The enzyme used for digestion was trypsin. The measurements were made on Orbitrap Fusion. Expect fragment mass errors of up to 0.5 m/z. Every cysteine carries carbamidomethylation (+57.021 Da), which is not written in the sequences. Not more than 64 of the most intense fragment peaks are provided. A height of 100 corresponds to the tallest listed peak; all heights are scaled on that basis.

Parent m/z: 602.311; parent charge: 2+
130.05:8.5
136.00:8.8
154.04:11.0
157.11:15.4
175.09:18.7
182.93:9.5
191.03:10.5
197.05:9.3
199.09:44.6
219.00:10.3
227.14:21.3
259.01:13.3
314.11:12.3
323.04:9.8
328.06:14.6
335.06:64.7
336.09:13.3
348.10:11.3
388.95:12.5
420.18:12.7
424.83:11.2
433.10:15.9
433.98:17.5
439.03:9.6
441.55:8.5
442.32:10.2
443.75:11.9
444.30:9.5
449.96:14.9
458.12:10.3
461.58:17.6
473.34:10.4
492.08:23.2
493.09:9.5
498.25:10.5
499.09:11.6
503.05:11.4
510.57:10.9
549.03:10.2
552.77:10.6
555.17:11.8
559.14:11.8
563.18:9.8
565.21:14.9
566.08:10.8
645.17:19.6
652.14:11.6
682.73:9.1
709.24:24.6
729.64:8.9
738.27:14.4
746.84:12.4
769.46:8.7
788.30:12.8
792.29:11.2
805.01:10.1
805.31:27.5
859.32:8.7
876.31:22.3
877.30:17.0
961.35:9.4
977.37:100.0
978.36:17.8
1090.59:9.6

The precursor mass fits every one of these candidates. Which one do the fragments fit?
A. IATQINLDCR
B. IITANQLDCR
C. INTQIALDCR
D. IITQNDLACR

B, IITANQLDCR.

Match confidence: firm
Matched peaks:
175.09	y1
199.09	a2
227.14	b2
328.06	b3
335.06	y2
433.10	y3-NH3
449.96	y3
563.18	y4
788.30	y6-NH3
805.31	y6
859.32	y7-NH3
876.31	y7
977.37	y8
978.36	y8 M+1
1090.59	y9